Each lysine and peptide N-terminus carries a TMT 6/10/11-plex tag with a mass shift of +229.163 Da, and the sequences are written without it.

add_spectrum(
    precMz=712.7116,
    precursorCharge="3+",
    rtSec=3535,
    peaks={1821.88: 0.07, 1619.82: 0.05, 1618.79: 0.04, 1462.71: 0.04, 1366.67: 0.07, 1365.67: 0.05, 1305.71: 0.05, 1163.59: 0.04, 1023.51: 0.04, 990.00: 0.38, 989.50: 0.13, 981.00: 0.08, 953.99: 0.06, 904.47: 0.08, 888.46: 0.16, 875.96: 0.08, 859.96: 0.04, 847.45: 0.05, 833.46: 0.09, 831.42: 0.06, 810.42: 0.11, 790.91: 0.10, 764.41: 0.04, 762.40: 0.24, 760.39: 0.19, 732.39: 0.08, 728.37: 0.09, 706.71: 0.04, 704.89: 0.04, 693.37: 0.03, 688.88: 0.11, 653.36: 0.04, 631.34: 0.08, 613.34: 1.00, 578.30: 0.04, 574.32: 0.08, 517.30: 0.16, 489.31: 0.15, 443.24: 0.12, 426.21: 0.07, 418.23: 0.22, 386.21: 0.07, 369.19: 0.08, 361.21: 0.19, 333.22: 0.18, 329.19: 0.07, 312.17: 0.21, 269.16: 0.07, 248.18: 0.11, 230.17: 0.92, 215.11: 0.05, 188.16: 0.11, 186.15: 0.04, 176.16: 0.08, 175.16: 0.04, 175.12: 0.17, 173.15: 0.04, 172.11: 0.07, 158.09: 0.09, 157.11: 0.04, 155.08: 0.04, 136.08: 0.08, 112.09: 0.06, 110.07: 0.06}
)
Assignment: MGVGGEAGYKDGLGGPGR
Match confidence: 99%
Calculated mass: 2135.1199 Da | Mass error: -3.2 ppm | Intensity explained: 74% | Backbone bonds with an ion: 14 of 17 | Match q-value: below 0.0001 | Protein match: Immunoglobulin-like and fibronectin type III domain-containing protein 1 (A0A3Q2HDI2) | Residues: 1256-1273 | Measured neutral mass: 2135.113 Da
Fragment ions:
y7: 613.34
tag ion: 230.17
b11^2: 762.40
b2: 418.23
y3-NH3: 312.17
b6: 760.39
b1: 361.21
a1: 333.22
y1: 175.12
b3: 517.30
a3: 489.31
y5: 443.24
y12^2: 688.88
y15^2: 810.42
b12^2: 790.91
y8: 728.37
y1-NH3: 158.09
b15^2: 904.47
b5: 631.34
y4-NH3: 369.19
immonium Y: 136.08
a6: 732.39
b4: 574.32
b14^2: 875.96
y4: 386.21
y3: 329.19
y5-NH3: 426.21
b7: 831.42
immonium R-NH3: 112.09
y15: 1619.82
y2-NH3: 215.11
y11: 1305.71
b13^2: 847.45
int. GP: 155.08
precursor-H2O^3: 706.71
y16^2: 859.96
y1-H2O: 157.11
b10^2: 704.89
y11^2: 653.36
int. GYKD: 693.37

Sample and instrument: The sample analysed here came from Equus caballus. Proteolytic enzyme: trypsin. Instrument of acquisition: Q Exactive HF.